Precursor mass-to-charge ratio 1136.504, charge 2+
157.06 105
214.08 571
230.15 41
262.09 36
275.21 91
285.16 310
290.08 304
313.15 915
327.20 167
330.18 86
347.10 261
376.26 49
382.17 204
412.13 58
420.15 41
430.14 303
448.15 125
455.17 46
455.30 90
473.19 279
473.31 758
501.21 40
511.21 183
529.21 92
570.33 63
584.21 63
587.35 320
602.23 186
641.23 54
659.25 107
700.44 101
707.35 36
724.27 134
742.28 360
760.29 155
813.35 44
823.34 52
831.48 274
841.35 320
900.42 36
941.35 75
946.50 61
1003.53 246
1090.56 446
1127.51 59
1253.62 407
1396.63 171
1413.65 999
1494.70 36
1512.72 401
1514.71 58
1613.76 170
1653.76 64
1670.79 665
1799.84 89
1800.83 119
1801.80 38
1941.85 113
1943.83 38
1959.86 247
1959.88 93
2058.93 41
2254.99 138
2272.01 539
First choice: (+27.99)-AGGVC(+57.02)EGTVC(+57.02)YSGDMLNPTKK, 0.90
Formula: C93H150N26O34S3
Calculated mass: 2270.9970 Da
Intensity explained: 85%
Bonds covered: 18 of 20
Source protein: Pyruvate carboxylase (SMACR_05967, A0A8S8ZUM7)
Residues: 669-689
Protein's organism: Sordaria macrospora
Observed mass: 2270.993 Da
Stretches of unproven order: A1-G2
Assigned peaks:
1413.65	y(12)
313.15	b(4)
473.31	y(4)
1670.79	y(15)
214.08	b(3)
2272.01	parent
1090.56	y(10)
1253.62	y(11)
1512.72	y(13)
742.28	b(8)-18
841.35	b(9)-18
587.35	y(5)
285.16	a(4)
290.08	internal C(+57.02)E
473.19	b(5)
831.48	y(7)
347.10	internal C(+57.02)EG
1959.86	y(17)
1003.53	y(9)
602.23	b(6)
1396.63	y(12)-17
1613.76	y(14)
327.20	internal PTK
760.29	b(8)
448.15	internal C(+57.02)EGT
1941.85	y(17)-18
659.25	b(7)
157.06	b(2)
700.44	y(6)
275.21	y(2)
455.30	y(4)-18
1799.84	y(16)
1653.76	y(15)-17
570.33	y(5)-17
584.21	b(6)-18
946.50	y(8)
641.23	b(7)-18
376.26	y(3)
455.17	b(5)-18
2058.93	y(18)
230.15	internal TK
1494.70	y(13)-18
262.09	internal C(+57.02)E-28
900.42	y(16)^2

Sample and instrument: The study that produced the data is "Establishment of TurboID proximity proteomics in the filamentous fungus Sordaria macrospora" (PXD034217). In terms of species, the sample is from Sordaria macrospora. The study establishes TurboID-based proximity labeling (BioID) in the filamentous fungus Sordaria macrospora, using the STRIPAK complex interactor SCI1 as bait. Four biological replicates of a deletion strain complemented with SCI1-TurboID and four of a control strain expressing free TurboID were biotin-boosted, and biotinylated proteins were affinity-enriched and quantified label-free. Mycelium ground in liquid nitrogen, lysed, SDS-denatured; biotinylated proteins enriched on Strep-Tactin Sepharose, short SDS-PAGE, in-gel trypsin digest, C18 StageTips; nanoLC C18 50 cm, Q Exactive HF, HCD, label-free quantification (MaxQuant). Sample details: material: mycelium; medium: Sordaria Westergaard's medium with 50 nM biotin and 40 mg/L arginine; time: 4 days growth; treatment: biotin boost 10 µM, 30 min; extract: biotin affinity purification (Strep-Tactin). Proteolysis: trypsin. The peptides were measured on Q Exactive HF. Multiply charged fragments may be listed at their singly charged m/z, since the data were charge-deconvoluted.